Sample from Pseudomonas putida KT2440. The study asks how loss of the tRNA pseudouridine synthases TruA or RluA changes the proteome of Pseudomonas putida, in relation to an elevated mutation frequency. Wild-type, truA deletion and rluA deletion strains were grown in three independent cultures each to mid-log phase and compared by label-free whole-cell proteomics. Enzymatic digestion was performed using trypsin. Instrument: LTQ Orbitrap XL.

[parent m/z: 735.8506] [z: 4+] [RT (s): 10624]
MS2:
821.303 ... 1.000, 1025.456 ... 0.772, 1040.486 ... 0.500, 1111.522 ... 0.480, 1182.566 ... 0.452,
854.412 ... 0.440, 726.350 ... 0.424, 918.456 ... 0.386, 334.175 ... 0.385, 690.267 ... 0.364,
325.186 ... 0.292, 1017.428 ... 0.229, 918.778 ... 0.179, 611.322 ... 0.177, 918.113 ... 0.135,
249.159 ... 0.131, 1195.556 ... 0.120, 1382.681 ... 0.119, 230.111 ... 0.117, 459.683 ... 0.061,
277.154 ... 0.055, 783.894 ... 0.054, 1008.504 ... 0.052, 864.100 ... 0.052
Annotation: 611.322 [y5], 726.350 [y6], 854.412 [y7], 1040.486 [y8], 1111.522 [y9], 1182.566 [y10], 1382.681 [y12], 783.894 [y14²⁺], 690.267 [b6], 821.303 [b7], 459.683 [b8²⁺], 1017.428 [b9], 230.111 [int(QT)], 325.186 [int(PVQ)]
Top candidate: TYHGC(+57.02)AMPVQTQLASIAAWQDEAHVR
Estimated confidence: fairly confident, 90%
Runners-up: -
Protein match: N-succinyl-L,L-diaminopimelate aminotransferase alternative (dapC, Q88MI3)
Residues: 273-298
Protein's organism: Pseudomonas putida